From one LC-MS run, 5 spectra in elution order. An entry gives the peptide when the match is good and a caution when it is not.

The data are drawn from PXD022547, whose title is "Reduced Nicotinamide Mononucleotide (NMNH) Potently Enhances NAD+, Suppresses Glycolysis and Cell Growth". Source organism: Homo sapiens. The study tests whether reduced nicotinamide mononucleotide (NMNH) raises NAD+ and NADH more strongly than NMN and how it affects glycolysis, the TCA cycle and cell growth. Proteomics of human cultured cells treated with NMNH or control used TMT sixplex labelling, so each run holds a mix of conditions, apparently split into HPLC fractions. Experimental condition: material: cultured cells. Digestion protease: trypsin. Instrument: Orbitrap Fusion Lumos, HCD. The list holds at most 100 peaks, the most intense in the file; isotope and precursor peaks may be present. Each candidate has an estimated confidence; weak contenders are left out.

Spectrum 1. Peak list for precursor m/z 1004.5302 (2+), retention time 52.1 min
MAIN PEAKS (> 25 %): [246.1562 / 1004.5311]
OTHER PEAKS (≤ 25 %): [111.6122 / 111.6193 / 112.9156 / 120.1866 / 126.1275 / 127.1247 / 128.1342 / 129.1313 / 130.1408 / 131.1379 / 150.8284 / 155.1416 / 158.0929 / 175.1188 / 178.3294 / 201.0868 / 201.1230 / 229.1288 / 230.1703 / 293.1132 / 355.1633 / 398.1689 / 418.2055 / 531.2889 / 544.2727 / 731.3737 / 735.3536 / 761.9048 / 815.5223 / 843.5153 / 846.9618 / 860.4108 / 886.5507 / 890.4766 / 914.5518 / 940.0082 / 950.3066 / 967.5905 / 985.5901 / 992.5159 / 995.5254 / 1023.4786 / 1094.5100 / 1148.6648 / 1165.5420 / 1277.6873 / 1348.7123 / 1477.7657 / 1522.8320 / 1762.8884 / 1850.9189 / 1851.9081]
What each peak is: y1+ (175.12), y2+ (246.16), y4+ (418.21), y5+ (531.29), y7+ (731.37), y8+ (860.41), y9+ (1023.48), y10+ (1094.51), y11+ (1165.54), y12++ (761.90), y14++ (846.96), y15++ (890.48), y16++ (940.01), b6+ (843.52), b7+ (914.55), b8+ (985.59), b9+ (1148.66), b10+ (1277.69), b12+ (1477.77), b15+ (1762.89), y1-NH3+ (158.09), y2-NH3+ (229.13), b4-H2O+ (355.16), b8-H2O+ (967.59), a2+ (201.12), a6+ (815.52), a7+ (886.55), precursor-H2O++ (995.53), precursor++ (1004.53), internal EA (201.09), internal YE (293.11), tag ion (230.17), reporter ion (126.13), reporter ion (127.12), reporter ion (128.13), reporter ion (129.13), reporter ion (130.14), reporter ion (131.14)
Peptide call: EVSGIK[TMT6plex]AAYEAELGDAR 99%
Chemical formula: C84[13C]4H143N22[15N]O30
Protein: Prelamin-A/C (LMNA, P02545)
Protein positions: 73-89
Species: Homo sapiens

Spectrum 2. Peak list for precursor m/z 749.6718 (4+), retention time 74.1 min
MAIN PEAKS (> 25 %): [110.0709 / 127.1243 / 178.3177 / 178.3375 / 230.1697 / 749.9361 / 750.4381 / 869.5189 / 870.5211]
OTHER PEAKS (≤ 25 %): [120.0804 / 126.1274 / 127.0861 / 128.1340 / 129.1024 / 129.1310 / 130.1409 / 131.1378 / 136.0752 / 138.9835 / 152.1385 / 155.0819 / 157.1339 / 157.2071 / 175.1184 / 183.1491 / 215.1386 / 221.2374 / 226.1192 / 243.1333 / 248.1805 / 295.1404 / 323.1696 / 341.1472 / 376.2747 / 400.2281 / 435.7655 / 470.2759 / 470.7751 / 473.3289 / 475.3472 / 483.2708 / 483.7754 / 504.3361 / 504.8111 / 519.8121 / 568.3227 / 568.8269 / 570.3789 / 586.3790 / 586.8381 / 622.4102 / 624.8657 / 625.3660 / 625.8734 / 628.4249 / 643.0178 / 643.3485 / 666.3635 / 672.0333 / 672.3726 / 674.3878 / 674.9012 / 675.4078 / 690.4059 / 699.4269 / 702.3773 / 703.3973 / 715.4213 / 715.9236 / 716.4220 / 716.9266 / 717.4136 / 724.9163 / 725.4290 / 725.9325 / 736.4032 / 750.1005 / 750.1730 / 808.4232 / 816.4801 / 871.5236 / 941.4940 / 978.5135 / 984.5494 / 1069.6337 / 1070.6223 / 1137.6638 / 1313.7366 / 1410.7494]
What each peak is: y1+ (175.12), y8+ (869.52), y10+ (1069.63), b6++ (483.27), b8++ (568.32), b9++ (624.87), b11++ (724.92), b11-H2O++ (715.92), internal PGA (226.12), internal PGAD (341.15), immonium H (110.07), tag ion (230.17), reporter ion (126.13), reporter ion (127.12), reporter ion (128.13), reporter ion (129.13), reporter ion (130.14), reporter ion (131.14), b6++ isotope (483.78), b8++ isotope (568.83), b9++ isotope (625.37), b9++ 2nd isotope (625.87), b11-H2O++ isotope (716.42), b11-H2O++ 2nd isotope (716.93), y8+ isotope (870.52), y8+ 2nd isotope (871.52)
Peptide call: [TMT6plex]-HLDRVDAVLVTHPGADSLPGLNSLLR as its M+1 isotope 90%
Chemical formula: C129[13C]4H221N38[15N]O39
Protein: Microtubule-associated protein 1S (MAP1S, Q66K74)
Protein positions: 281-306
Species: Homo sapiens

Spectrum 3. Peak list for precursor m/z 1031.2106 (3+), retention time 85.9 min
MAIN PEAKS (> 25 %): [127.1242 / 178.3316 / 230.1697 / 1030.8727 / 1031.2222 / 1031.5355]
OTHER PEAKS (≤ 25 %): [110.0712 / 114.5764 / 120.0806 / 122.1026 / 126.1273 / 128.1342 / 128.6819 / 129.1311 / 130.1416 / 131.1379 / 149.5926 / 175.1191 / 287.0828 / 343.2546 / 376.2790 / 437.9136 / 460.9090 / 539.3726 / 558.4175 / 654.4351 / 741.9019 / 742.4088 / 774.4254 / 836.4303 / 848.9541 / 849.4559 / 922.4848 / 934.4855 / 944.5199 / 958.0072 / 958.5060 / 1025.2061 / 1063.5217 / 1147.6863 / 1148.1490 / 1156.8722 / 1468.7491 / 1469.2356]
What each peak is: y1+ (175.12), y10+ (934.49), y11+ (1063.52), b1+ (343.25), b5+ (836.43), b9++ (741.90), b11++ (848.95), b12++ (922.48), b13++ (958.01), precursor-NH3+++ (1025.21), precursor+++ (1030.87), immonium F (120.08), tag ion (230.17), reporter ion (126.13), reporter ion (127.12), reporter ion (128.13), reporter ion (129.13), reporter ion (130.14), reporter ion (131.14), b9++ isotope (742.41), b11++ isotope (849.46), b13++ isotope (958.51)
Peptide call: [TMT6plex]-LYSQDK[TMT6plex]TGMVDFALESGGGSILSTR as its M+1 isotope 90%
Chemical formula: C129[13C]8H222N32[15N]2O44S
Protein: SUN domain-containing protein 1 (SUN1, O94901)
Protein positions: 605-629
Species: Homo sapiens

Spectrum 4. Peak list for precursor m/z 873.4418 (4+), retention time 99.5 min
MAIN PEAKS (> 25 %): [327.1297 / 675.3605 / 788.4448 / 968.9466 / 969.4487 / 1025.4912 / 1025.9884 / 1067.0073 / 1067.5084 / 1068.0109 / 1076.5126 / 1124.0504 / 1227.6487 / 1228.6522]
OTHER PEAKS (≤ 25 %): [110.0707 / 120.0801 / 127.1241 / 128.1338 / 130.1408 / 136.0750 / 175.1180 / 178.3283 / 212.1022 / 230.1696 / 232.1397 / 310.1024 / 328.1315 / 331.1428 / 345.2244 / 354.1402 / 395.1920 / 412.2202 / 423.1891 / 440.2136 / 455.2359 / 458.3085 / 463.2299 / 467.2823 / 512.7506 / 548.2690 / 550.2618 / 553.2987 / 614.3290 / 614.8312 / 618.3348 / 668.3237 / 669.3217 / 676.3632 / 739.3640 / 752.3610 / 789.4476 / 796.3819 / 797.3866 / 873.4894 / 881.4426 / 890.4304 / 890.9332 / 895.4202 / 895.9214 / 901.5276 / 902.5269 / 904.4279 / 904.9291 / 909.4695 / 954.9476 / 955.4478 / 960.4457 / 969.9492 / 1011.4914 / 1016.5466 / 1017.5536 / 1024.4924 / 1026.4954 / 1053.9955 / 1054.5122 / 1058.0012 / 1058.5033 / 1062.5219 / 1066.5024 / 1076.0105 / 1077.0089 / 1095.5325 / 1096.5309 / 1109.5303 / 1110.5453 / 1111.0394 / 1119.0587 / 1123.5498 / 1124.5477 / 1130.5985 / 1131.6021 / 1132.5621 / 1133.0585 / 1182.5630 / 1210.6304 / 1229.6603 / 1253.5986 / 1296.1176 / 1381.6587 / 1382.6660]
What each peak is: y1+ (175.12), y2+ (232.14), y3+ (345.22), y4+ (458.31), y5+ (618.33), y6+ (675.36), y7+ (788.44), y8+ (901.53), y9+ (1016.55), y10+ (1130.60), y11+ (1227.65), y11++ (614.33), b3+ (668.32), b4+ (739.36), b5+ (796.38), b6+ (909.47), b7+ (1024.49), b8+ (1095.53), b9+ (1182.56), b10+ (1253.60), b11+ (1381.66), b15++ (904.43), b16++ (968.95), b17++ (1025.49), b18++ (1076.01), b19++ (1132.56), y11-NH3+ (1210.63), b15-H2O++ (895.42), b18-H2O++ (1067.01), b19-H2O++ (1123.55), internal PN (212.10), internal PND (327.13), internal IGC[Carbamidomethyl] (331.14), internal SHE (354.14), internal IPND (440.21), internal PNDLI (553.30), immonium H (110.07), immonium Y (136.08), tag ion (230.17), reporter ion (127.12), reporter ion (128.13), reporter ion (130.14), internal PND isotope (328.13), y11++ isotope (614.83), b3+ isotope (669.32), y6+ isotope (676.36), y7+ isotope (789.45), b5+ isotope (797.39), b15-H2O++ isotope (895.92), y8+ isotope (902.53), b15++ isotope (904.93), b16++ isotope (969.45), b16++ 2nd isotope (969.95), y9+ isotope (1017.55), b17++ isotope (1025.99), b17++ 2nd isotope (1026.50), b18-H2O++ isotope (1067.51), b18-H2O++ 2nd isotope (1068.01), b18++ isotope (1076.51), b18++ 2nd isotope (1077.01), b8+ isotope (1096.53), b19-H2O++ isotope (1124.05), b19-H2O++ 2nd isotope (1124.55), y10+ isotope (1131.60), b19++ isotope (1133.06), y11+ isotope (1228.65), y11+ 2nd isotope (1229.66), b11+ isotope (1382.67)
Peptide call: [TMT6plex]-GYW[Dioxidation]AGLDASAQTTSHELTIPNDLIGC[Carbamidomethyl]IIGR 90%
Chemical formula: C149[13C]4H241N40[15N]O50S

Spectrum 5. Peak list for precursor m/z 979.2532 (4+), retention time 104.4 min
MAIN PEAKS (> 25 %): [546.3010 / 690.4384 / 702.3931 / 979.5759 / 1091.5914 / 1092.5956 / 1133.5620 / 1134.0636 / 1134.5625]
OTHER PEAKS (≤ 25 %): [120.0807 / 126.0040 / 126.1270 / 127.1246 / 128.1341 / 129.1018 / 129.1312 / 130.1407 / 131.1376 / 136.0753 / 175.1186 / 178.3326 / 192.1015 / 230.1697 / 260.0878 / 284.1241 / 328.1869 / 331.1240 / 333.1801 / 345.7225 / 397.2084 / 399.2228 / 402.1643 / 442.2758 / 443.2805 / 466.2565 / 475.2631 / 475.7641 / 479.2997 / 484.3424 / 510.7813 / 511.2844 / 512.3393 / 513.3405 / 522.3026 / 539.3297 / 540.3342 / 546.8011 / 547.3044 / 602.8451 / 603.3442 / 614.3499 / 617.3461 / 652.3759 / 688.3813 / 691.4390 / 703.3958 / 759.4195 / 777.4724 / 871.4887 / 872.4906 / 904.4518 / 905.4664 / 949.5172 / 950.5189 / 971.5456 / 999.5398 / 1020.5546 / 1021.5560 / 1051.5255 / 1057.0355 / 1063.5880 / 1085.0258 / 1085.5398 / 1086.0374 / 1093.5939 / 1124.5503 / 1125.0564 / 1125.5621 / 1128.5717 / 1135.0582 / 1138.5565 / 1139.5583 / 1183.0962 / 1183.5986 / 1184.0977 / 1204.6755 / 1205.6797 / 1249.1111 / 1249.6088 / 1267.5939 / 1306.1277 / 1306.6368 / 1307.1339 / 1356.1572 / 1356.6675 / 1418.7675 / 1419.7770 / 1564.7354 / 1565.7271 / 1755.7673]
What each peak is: y1+ (175.12), y4+ (442.28), y5+ (539.33), y6+ (702.39), y8+ (904.45), y9+ (1051.53), y10+ (1138.56), y11+ (1267.59), y18++ (1133.56), y19++ (1183.10), y21++ (1306.13), b3+ (690.44), b3++ (345.72), b4+ (777.47), b6+ (949.52), b6++ (475.26), b7+ (1020.55), b7++ (510.78), b8+ (1091.59), b8++ (546.30), b9+ (1204.68), b9++ (602.85), b10++ (652.38), b11+ (1418.77), y5-NH3+ (522.30), y18-H2O++ (1124.55), b6-H2O++ (466.26), internal SGD (260.09), internal IVD (328.19), internal SGDA (331.12), internal AIVD (399.22), internal PGK[TMT6plex] (512.34), immonium F (120.08), immonium Y (136.08), tag ion (230.17), reporter ion (126.13), reporter ion (127.12), reporter ion (128.13), reporter ion (129.13), reporter ion (130.14), reporter ion (131.14), y4+ isotope (443.28), b6++ isotope (475.76), b7++ isotope (511.28), internal PGK[TMT6plex] isotope (513.34), y5+ isotope (540.33), b8++ isotope (546.80), b8++ 2nd isotope (547.30), b9++ isotope (603.34), b3+ isotope (691.44), y6+ isotope (703.40), b6+ isotope (950.52), b7+ isotope (1021.56), b8+ isotope (1092.60), b8+ 2nd isotope (1093.59), y18-H2O++ isotope (1125.06), y18-H2O++ 2nd isotope (1125.56), y18++ isotope (1134.06), y18++ 2nd isotope (1134.56), y18++ 3rd isotope (1135.06), y10+ isotope (1139.56), y19++ isotope (1183.60), y19++ 2nd isotope (1184.10), b9+ isotope (1205.68), y21++ isotope (1306.64), y21++ 2nd isotope (1307.13), b11+ isotope (1419.78)
Peptide call: [TMT6plex]-FLK[Lactyl]SGDAAIVDMVPGK[TMT6plex]PMC[Carbamidomethyl]VESFSDYPPLGR 75% / something unlisted 25%